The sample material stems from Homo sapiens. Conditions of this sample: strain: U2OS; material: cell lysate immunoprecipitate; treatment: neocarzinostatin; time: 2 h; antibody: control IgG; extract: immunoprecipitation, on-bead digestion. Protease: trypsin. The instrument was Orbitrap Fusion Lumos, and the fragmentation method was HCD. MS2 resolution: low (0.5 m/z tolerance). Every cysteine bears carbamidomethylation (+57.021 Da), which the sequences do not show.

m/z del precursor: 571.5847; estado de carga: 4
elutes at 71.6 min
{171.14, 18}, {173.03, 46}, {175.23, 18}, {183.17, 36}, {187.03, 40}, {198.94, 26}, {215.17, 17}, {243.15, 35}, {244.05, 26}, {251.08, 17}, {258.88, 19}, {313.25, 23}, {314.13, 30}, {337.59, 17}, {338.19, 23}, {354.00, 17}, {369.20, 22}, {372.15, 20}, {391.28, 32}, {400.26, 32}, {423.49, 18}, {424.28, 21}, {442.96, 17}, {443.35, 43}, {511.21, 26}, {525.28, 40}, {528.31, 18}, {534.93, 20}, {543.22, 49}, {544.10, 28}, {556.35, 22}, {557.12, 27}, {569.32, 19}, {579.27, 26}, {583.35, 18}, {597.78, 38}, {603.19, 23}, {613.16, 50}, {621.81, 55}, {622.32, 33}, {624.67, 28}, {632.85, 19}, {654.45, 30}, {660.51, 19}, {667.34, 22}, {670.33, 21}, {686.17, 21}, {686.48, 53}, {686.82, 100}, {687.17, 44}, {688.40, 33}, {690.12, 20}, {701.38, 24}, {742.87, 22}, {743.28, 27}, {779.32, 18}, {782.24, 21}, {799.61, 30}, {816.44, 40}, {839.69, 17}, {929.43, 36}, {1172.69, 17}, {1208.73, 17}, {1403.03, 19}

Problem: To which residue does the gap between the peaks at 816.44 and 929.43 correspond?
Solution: The distance between the peaks is 112.99, which fits the residue mass of leucine or isoleucine (L/I), 113.08.

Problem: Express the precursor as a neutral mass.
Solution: 2282.310 Da; that is (m/z − 1.00728) times 4.

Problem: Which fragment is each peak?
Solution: y10³⁺ or b7-H2O²⁺ = 391.28; b7²⁺ = 400.26; b10²⁺ = 557.12; y11²⁺ = 622.32; b18³⁺ or y6-H2O = 670.33; y12²⁺ = 686.82; y13²⁺ = 743.28; y7 = 816.44; y8 = 929.43

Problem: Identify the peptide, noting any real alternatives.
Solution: IKSVEELLEAELLKVANKEK (confidence 99%)

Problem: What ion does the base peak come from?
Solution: Ion: y12²⁺. m/z: 686.82. Corresponds to the last 12 residues (EAELLKVANKEK), charge 2+.

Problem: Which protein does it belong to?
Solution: Kinectin (KTN1, Q86UP2), residues 810 to 829.